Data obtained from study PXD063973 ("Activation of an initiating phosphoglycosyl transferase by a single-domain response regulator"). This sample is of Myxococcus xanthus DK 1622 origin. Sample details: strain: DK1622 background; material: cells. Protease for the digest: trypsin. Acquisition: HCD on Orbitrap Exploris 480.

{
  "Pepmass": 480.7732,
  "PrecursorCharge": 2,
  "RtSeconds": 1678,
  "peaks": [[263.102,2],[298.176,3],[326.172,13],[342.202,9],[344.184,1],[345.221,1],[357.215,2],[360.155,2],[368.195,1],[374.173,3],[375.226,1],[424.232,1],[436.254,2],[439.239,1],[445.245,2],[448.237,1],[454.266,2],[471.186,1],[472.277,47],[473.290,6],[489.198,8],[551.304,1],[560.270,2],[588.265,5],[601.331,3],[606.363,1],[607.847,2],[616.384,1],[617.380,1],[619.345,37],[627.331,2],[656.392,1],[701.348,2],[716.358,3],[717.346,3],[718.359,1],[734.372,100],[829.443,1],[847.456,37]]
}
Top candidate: LLDFPEVK
Probability: 0.99
Modified residues: none
Precursor mass error: -1.0 ppm
Explained intensity: 88%
Backbone bonds with an ion: 5 of 7
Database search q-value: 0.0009
Protein: Heavy metal efflux pump, CzcA family (MXAN_7437, Q1CVN1)
Protein's organism: Myxococcus xanthus
Order not fixed by the main ion series: E6-K8
Fragment ions:
y3+: 375.226
y4+: 472.277
y5+: 619.345
y6+: 734.372
y7+: 847.456
y7++: 424.232
b3+: 342.202
y3-H2O+: 357.215
y4-H2O+: 454.266
y5-H2O+: 601.331
y6-H2O+: 716.358
y6-NH3+: 717.346
y7-H2O+: 829.443
int(DF): 263.102
int(PEV): 326.172
int(DFP): 360.155
int(FPE): 374.173
int(DFPE): 489.198